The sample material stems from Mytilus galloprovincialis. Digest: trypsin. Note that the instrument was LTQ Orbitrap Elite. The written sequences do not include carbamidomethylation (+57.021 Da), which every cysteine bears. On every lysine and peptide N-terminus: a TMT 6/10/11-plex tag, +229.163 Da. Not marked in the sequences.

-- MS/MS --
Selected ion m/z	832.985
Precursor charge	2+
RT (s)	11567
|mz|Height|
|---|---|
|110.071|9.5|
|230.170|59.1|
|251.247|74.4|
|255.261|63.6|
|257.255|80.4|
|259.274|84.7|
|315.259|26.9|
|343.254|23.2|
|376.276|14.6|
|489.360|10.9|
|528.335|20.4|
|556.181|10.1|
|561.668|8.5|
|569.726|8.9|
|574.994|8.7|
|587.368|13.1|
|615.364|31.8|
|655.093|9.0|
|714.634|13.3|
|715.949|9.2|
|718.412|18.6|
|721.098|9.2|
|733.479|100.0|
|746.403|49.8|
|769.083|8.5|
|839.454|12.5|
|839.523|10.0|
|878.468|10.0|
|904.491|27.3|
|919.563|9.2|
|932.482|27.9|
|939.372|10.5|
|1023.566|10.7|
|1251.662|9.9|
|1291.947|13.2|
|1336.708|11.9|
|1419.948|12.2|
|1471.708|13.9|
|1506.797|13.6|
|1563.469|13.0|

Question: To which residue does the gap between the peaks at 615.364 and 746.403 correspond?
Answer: Between the peaks lies a gap of 131.039, matching methionine (M), for which the residue mass is 131.040.

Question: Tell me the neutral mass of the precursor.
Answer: 1663.955 Da, the result of (m/z minus 1.00728) times 2.

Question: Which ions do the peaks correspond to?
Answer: 230.170: cleaved tag, 315.259: a1, 343.254: b1, 376.276: y1, 489.360: y2, 528.335: b3, 587.368: a4, 615.364: b4, 718.412: a5, 733.479: y4, 746.403: b5, 904.491: a6, 919.563: y5, 932.482: b6, 1251.662: y8

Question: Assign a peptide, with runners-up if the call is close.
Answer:
1. LANSMWPFLK 0.99

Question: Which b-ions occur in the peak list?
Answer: b1, b3, b4, b5 and b6.

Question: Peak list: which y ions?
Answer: y1, y2, y4, y5 and y8.

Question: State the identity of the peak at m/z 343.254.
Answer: mz=343.254; ion=b1; description=the first residue (L), charge 1+

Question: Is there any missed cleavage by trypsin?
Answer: None present.